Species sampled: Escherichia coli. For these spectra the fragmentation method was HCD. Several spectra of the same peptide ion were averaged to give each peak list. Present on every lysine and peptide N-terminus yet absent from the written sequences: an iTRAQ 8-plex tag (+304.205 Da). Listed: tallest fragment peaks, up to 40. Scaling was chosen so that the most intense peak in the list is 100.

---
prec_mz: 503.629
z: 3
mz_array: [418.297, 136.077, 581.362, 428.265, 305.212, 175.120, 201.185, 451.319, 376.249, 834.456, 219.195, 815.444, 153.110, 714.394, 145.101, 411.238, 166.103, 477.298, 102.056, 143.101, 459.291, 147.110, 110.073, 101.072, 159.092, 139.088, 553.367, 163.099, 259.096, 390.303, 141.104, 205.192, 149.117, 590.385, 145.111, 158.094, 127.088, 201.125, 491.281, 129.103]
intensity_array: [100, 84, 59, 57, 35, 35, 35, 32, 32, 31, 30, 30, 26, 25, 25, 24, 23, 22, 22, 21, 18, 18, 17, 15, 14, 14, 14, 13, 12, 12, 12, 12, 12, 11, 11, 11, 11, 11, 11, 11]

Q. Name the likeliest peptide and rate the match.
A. IYITGTQPGVR
Reliability: almost certain, 99%

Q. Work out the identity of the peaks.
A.
imm(Q): 101.072
imm(Y): 136.077
y(1)-NH3: 158.094
y(1): 175.120
intact tag: 305.212
a(1): 390.303
y(4)-NH3: 411.238
b(1): 418.297
y(4): 428.265
a(2): 553.367
b(2): 581.362
y(7): 714.394
y(8): 815.444

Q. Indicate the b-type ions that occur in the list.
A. b1 and b2.

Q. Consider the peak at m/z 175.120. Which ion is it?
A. The peak at m/z 175.120 belongs to y(1), i.e. the last residue (R), charge 1+.

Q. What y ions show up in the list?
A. y1, y4, y7 and y8.